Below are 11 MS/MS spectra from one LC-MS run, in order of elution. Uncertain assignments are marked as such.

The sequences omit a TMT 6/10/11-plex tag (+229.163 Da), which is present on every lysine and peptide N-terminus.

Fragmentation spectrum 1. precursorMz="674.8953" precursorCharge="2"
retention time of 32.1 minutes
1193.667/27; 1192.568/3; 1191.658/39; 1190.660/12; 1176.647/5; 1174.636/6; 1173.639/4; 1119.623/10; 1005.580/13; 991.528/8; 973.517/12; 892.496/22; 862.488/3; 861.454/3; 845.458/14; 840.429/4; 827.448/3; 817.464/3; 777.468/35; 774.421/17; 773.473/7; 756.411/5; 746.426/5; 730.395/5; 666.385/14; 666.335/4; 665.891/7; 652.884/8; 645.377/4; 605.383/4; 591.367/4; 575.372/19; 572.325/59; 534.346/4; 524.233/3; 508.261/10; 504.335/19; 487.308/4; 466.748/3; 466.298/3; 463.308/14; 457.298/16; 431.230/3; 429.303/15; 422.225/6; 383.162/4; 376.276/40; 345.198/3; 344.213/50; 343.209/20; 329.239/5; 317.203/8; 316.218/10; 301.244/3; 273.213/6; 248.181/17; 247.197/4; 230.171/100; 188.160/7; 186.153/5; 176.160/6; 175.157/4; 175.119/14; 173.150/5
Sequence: NIDTTAQK
Est. probability: 99%
Monoisotopic mass: 1347.7764 Da | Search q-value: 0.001 | Observed mass: 1347.776 Da
Marked peaks: 230.171 (whole tag), 316.218 (a1+), 344.213 (b1+), 376.276 (y1+), 429.303 (a2+), 457.298 (b2+), 487.308 (y2-NH3+), 504.335 (y2+), 572.325 (b3+), 575.372 (y3+), 665.891 (parent-H2O++), 666.385 (parent-NH3++), 746.426 (a5+), 756.411 (b5-H2O+), 774.421 (b5+), 777.468 (y5+), 817.464 (a6+), 827.448 (b6-H2O+), 845.458 (b6+), 892.496 (y6+), 973.517 (b7+), 1005.580 (y7+)

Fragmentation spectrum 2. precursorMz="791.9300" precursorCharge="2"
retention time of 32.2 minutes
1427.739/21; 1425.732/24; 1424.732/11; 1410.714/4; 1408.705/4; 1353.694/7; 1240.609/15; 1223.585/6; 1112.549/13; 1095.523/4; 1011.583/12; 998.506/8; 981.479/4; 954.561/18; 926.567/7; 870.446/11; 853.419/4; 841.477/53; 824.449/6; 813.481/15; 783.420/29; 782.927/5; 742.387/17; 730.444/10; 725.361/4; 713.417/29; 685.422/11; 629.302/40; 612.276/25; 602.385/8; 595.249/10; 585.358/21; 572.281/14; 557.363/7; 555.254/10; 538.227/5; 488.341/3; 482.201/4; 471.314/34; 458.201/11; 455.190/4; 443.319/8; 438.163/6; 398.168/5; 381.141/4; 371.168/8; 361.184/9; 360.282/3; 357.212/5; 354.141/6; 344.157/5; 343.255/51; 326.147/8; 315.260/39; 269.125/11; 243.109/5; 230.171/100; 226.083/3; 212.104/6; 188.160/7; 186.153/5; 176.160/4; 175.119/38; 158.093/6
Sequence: LQNQQIGPNGER
Est. probability: 99%
Monoisotopic mass: 1581.8426 Da | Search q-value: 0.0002 | Species: Drosophila melanogaster | Observed mass: 1581.845 Da
Marked peaks: 158.093 (y1-NH3+), 175.119 (y1+), 212.104 (internal-PN), 230.171 (whole tag), 243.109 (internal-QN), 269.125 (internal-GPN), 315.260 (a1+), 326.147 (internal-GPNG), 343.255 (b1+), 344.157 (y3-NH3+), 361.184 (y3+), 371.168 (internal-QNQ), 398.168 (internal-PNGE), 443.319 (a2+), 458.201 (y4-NH3+), 471.314 (b2+), 555.254 (y5-NH3+), 557.363 (a3+), 572.281 (y5+), 585.358 (b3+), 612.276 (y6-NH3+), 629.302 (y6+), 685.422 (a4+), 713.417 (b4+), 725.361 (y7-NH3+), 742.387 (y7+), 782.927 (parent-H2O++), 783.420 (parent-NH3++), 813.481 (a5+), 824.449 (b5-NH3+), 841.477 (b5+), 853.419 (y8-NH3+), 870.446 (y8+), 926.567 (a6+), 954.561 (b6+), 981.479 (y9-NH3+), 998.506 (y9+), 1011.583 (b7+), 1095.523 (y10-NH3+), 1112.549 (y10+), 1223.585 (y11-NH3+), 1240.609 (y11+)

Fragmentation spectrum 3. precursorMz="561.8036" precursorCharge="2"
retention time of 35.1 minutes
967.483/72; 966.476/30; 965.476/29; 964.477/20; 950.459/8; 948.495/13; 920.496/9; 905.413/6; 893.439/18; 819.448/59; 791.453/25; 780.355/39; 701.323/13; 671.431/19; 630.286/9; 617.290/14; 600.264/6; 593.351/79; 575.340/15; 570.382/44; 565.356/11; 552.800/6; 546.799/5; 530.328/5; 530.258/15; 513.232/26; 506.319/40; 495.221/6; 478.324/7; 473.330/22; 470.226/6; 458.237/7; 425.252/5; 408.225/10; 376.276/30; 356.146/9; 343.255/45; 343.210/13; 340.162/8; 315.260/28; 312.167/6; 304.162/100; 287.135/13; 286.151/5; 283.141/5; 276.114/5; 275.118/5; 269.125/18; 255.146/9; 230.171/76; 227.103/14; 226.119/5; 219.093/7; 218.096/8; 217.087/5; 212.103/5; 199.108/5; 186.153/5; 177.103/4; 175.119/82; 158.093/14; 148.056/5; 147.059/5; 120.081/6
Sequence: LYSPEER
Est. probability: 35%
Other possibilities: YLSPEER 30%; something unlisted 35%
Two adjacent residues could be the other way round.
Observed mass: 1121.593 Da
Marked peaks, taking the likeliest candidate: 158.093 (y1-NH3+), 175.119 (y1+), 199.108 (internal-PE-CO), 227.103 (internal-PE), 230.171 (whole tag), 286.151 (y2-H2O+), 287.135 (y2-NH3+), 304.162 (y2+), 315.260 (a1+), 343.255 (b1+), 356.146 (internal-PEE), 478.324 (a2+), 506.319 (b2+), 513.232 (y4-NH3+), 530.258 (y4+), 552.800 (parent-H2O++), 565.356 (a3+), 575.340 (b3-H2O+), 593.351 (b3+), 600.264 (y5-NH3+), 617.290 (y5+), 780.355 (y6+), 791.453 (a5+), 819.448 (b5+), 920.496 (a6+), 948.495 (b6+)

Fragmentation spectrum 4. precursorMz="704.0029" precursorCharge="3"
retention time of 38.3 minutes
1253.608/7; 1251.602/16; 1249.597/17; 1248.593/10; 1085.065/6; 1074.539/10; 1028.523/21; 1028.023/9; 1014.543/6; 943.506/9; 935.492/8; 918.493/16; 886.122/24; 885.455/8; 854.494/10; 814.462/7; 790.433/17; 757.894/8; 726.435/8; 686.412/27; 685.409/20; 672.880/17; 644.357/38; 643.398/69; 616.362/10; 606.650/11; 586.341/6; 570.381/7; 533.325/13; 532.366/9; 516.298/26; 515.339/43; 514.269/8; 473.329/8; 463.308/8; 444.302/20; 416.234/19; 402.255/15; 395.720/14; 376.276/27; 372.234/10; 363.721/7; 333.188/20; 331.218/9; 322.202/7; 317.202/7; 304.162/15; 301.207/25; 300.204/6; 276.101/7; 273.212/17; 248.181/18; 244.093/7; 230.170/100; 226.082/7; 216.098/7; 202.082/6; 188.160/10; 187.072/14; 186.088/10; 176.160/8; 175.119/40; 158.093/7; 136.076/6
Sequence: TLAQM[+15.9949]QLNEETSNSNQG
Est. probability: 90%
Monoisotopic mass: 2108.9847 Da | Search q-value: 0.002 | Species: Drosophila melanogaster | Observed mass: 2108.987 Da
Marked peaks: 186.088 (y2-H2O+), 187.072 (y2-NH3+), 230.170 (whole tag), 331.218 (b1+), 444.302 (b2+), 515.339 (b3+), 643.398 (b4+), 726.435 (b5-CH4SO+), 790.433 (b5+), 854.494 (b6-CH4SO+), 918.493 (b6+), 1014.543 (b7-NH3+)

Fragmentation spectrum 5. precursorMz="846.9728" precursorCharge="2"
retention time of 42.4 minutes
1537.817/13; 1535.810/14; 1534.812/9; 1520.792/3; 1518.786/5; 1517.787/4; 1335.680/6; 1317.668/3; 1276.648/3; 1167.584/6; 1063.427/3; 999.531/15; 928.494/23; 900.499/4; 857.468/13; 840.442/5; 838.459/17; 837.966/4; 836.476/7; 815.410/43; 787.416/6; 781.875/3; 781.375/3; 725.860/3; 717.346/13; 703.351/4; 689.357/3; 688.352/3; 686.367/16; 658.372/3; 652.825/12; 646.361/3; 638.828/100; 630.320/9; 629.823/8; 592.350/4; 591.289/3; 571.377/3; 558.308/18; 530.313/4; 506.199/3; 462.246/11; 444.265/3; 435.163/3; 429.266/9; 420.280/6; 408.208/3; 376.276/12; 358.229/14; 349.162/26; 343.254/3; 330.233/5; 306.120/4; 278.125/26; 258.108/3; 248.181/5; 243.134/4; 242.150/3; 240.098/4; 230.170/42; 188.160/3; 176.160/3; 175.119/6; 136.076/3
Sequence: INREDLMSEK
Est. probability: 90%
Monoisotopic mass: 1691.9282 Da | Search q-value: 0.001 | Observed mass: 1691.931 Da
Marked peaks: 230.170 (whole tag), 343.254 (b1+), 376.276 (y1+), 592.350 (y3+), 836.476 (y5+), 837.966 (parent-H2O++), 838.459 (parent-NH3++), 840.442 (b5-NH3+), 857.468 (b5+), 1317.668 (b9+)

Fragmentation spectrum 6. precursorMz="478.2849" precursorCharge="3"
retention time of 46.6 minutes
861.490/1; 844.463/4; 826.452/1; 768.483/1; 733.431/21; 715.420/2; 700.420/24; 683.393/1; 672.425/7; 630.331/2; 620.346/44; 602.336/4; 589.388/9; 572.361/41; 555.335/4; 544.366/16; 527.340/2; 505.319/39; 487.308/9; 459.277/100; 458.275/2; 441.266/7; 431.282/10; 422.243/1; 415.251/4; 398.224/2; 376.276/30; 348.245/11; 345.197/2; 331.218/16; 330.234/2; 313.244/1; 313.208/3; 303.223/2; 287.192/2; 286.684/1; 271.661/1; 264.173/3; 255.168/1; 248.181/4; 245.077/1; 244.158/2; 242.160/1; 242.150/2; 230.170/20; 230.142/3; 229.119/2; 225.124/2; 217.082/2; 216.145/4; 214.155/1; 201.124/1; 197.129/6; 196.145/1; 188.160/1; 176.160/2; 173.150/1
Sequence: TQLQLDEK
Est. probability: 99%
Monoisotopic mass: 1431.8339 Da | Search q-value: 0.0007 | Species: Drosophila melanogaster | Observed mass: 1431.833 Da
Marked peaks: 201.124 (internal-LD-CO), 214.155 (internal-QL-CO), 217.082 (internal-DE-CO), 229.119 (internal-LD), 230.170 (whole tag), 242.150 (internal-QL), 244.158 (y2-H2O++), 245.077 (internal-DE), 303.223 (a1+), 331.218 (b1+), 376.276 (y1+), 422.243 (y5-H2O++), 431.282 (a2+), 441.266 (b2-H2O+), 459.277 (b2+), 487.308 (y2-H2O+), 505.319 (y2+), 544.366 (a3+), 555.335 (b3-NH3+), 572.361 (b3+), 602.336 (y3-H2O+), 620.346 (y3+), 672.425 (a4+), 683.393 (b4-NH3+), 700.420 (b4+), 715.420 (y4-H2O+), 733.431 (y4+), 844.463 (y5-NH3+), 861.490 (y5+)

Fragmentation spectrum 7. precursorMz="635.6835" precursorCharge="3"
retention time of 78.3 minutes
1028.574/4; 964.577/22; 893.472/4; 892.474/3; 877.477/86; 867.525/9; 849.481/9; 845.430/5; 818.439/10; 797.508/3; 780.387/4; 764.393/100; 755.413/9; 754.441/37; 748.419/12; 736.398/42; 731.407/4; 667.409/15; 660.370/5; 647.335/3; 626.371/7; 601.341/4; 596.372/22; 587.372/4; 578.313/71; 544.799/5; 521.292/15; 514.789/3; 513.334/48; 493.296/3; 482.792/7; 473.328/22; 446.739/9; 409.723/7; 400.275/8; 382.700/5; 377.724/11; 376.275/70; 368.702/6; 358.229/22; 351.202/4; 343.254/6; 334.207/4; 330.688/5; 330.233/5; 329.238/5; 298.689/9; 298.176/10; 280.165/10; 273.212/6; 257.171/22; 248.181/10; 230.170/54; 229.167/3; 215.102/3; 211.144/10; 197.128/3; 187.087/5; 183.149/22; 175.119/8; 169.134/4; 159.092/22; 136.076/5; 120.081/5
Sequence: QYGWLPISAM[+15.9949]HK
Est. probability: 90%
Monoisotopic mass: 1904.0384 Da | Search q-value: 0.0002 | Species: Drosophila melanogaster | Observed mass: 1904.029 Da
Marked peaks: 136.076 (imm(Y)), 159.092 (imm(W)), 183.149 (internal-LP-CO), 211.144 (internal-LP), 230.170 (whole tag), 257.171 (y2++), 280.165 (internal-PIS-H2O), 298.176 (internal-PIS), 298.689 (y3-CH4SO++), 330.233 (a1+), 330.688 (y3++), 358.229 (b1+), 376.275 (y1+), 377.724 (y5-CH4SO++), 409.723 (y5++), 482.792 (y7-CH4SO++), 493.296 (a2+), 513.334 (y2+), 514.789 (y7++), 521.292 (b2+), 578.313 (b3+), 596.372 (y3-CH4SO+), 660.370 (y3+), 667.409 (y4-CH4SO+), 731.407 (y4+), 736.398 (a4+), 754.441 (y5-CH4SO+), 764.393 (b4+), 818.439 (y5+), 849.481 (a5+), 867.525 (y6-CH4SO+), 877.477 (b5+), 964.577 (y7-CH4SO+), 1028.574 (y7+)

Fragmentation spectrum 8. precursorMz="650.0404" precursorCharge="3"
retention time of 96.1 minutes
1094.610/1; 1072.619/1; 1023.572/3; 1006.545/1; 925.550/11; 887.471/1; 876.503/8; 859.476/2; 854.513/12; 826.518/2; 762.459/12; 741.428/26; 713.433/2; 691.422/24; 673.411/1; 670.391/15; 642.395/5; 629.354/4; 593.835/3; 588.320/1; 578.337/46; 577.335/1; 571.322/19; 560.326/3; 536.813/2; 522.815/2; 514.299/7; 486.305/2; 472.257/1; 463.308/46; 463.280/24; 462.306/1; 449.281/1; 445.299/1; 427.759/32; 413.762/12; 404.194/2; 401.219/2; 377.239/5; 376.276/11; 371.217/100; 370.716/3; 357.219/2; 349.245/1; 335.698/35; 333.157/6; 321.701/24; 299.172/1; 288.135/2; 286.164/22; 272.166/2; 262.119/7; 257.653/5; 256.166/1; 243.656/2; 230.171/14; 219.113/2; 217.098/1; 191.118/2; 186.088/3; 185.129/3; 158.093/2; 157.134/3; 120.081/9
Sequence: FHGVALAFNALDSK
Est. probability: 99%
Monoisotopic mass: 1947.0984 Da | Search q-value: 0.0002 | Species: Drosophila melanogaster | Observed mass: 1947.099 Da
Marked peaks: 120.081 (imm(F)), 157.134 (internal-AL-CO), 158.093 (internal-NA-CO), 185.129 (internal-AL), 186.088 (internal-NA), 191.118 (internal-AF-CO), 219.113 (internal-AF), 230.171 (whole tag), 256.166 (internal-ALA), 257.653 (b2++), 262.119 (internal-FN), 286.164 (b3++), 299.172 (internal-NAL), 333.157 (internal-AFN), 335.698 (b4++), 349.245 (a1+), 371.217 (b5++), 376.276 (y1+), 377.239 (b1+), 404.194 (internal-AFNA), 427.759 (b6++), 445.299 (y2-H2O+), 463.280 (b7++), 463.308 (y2+), 486.305 (a2+), 514.299 (b2+), 536.813 (b8++), 560.326 (y3-H2O+), 571.322 (b3+), 578.337 (y3+), 593.835 (b9++), 629.354 (b10++), 642.395 (a4+), 670.391 (b4+), 673.411 (y4-H2O+), 691.422 (y4+), 713.433 (a5+), 741.428 (b5+), 762.459 (y5+), 826.518 (a6+), 854.513 (b6+), 859.476 (y6-NH3+), 876.503 (y6+), 925.550 (b7+), 1006.545 (y7-NH3+), 1023.572 (y7+), 1072.619 (b8+), 1094.610 (y8+)

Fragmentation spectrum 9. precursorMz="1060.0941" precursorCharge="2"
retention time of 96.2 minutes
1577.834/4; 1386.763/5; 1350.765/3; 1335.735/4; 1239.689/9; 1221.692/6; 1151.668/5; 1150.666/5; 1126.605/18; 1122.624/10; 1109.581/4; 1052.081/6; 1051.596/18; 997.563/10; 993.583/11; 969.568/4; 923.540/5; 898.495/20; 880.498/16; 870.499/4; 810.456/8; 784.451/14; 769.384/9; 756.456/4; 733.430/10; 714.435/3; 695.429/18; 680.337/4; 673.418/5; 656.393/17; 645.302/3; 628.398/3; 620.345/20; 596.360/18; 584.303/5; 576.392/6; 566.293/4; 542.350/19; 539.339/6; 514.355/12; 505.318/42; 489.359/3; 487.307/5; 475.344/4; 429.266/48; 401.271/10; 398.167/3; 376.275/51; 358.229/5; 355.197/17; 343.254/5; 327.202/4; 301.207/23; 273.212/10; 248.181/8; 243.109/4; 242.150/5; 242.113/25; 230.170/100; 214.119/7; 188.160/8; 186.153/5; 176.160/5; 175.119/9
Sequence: AQINQNVELFIDEK
Est. probability: 99%
Monoisotopic mass: 2118.1727 Da | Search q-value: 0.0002 | Species: Drosophila melanogaster | Observed mass: 2118.174 Da
Marked peaks: 214.119 (internal-NV), 230.170 (whole tag), 242.150 (internal-QI), 243.109 (internal-NQ), 273.212 (a1+), 301.207 (b1+), 376.275 (y1+), 401.271 (a2+), 429.266 (b2+), 487.307 (y2-H2O+), 505.318 (y2+), 514.355 (a3+), 542.350 (b3+), 620.345 (y3+), 628.398 (a4+), 656.393 (b4+), 733.430 (y4+), 756.456 (a5+), 784.451 (b5+), 870.499 (a6+), 880.498 (y5+), 898.495 (b6+), 969.568 (a7+), 993.583 (y6+), 997.563 (b7+), 1109.581 (b8-NH3+), 1122.624 (y7+), 1126.605 (b8+), 1221.692 (y8+), 1239.689 (b9+), 1335.735 (y9+), 1386.763 (b10+), 1577.834 (y11+)

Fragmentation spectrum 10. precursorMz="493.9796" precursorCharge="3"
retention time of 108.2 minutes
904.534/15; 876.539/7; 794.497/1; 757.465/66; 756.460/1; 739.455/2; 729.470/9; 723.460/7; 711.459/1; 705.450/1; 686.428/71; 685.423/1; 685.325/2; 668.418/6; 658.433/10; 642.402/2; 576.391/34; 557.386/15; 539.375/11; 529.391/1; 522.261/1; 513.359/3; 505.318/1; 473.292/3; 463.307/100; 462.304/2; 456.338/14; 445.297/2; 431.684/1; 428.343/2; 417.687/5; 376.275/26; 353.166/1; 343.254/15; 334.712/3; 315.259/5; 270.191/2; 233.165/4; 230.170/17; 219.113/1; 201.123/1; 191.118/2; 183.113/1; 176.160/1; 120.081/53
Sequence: LLTEAFLSK
Est. probability: 99%
Monoisotopic mass: 1478.9114 Da | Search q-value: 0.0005 | Species: Drosophila melanogaster | Observed mass: 1478.917 Da
Marked peaks: 120.081 (imm(F)), 183.113 (internal-LS-H2O), 191.118 (internal-AF-CO), 201.123 (internal-LS), 219.113 (internal-AF), 230.170 (whole tag), 315.259 (a1+), 343.254 (b1+), 376.275 (y1+), 428.343 (a2+), 445.297 (y2-H2O+), 456.338 (b2+), 463.307 (y2+), 529.391 (a3+), 539.375 (b3-H2O+), 557.386 (b3+), 576.391 (y3+), 658.433 (a4+), 668.418 (b4-H2O+), 686.428 (b4+), 705.450 (y4-H2O+), 723.460 (y4+), 729.470 (a5+), 739.455 (b5-H2O+), 757.465 (b5+), 794.497 (y5+), 876.539 (a6+), 904.534 (b6+)

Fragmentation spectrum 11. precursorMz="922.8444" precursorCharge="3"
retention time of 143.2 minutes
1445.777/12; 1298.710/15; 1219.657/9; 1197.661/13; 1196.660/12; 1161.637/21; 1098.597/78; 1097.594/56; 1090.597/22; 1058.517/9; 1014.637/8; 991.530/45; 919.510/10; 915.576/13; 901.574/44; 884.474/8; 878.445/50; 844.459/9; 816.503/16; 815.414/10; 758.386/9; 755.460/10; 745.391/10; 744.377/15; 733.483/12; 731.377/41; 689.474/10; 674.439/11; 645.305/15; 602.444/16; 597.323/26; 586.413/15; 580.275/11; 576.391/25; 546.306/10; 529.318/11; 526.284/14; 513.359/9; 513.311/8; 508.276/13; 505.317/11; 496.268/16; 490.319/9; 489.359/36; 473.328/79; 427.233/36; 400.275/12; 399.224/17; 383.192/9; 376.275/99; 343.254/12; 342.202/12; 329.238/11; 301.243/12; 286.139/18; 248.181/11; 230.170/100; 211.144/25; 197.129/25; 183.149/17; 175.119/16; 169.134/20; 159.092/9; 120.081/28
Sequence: EAVSDFLVALTSQM[+15.9949]QPAMLLK
Est. probability: 99%
Monoisotopic mass: 2765.5113 Da | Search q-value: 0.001 | Species: Drosophila melanogaster | Observed mass: 2765.511 Da
Marked peaks: 120.081 (imm(F)), 230.170 (whole tag), 376.275 (y1+), 489.359 (y2+), 529.318 (b3+), 602.444 (y3+), 731.377 (b5+), 733.483 (y4+), 878.445 (b6+), 901.574 (y6+), 991.530 (b7+), 1090.597 (b8+), 1161.637 (b9+)

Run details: Derived from Drosophila melanogaster. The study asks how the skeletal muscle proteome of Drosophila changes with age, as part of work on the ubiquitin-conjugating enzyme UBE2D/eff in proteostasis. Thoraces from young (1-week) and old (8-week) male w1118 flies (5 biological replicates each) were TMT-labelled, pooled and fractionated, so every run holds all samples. Conditions of this sample: run type: fraction series; strain: w1118; material: thorax (skeletal muscle), male; mixed conditions: age 1 week and 8 weeks; fraction: 15. The protease here was trypsin. MS/MS on Orbitrap Fusion, fragmentation by HCD.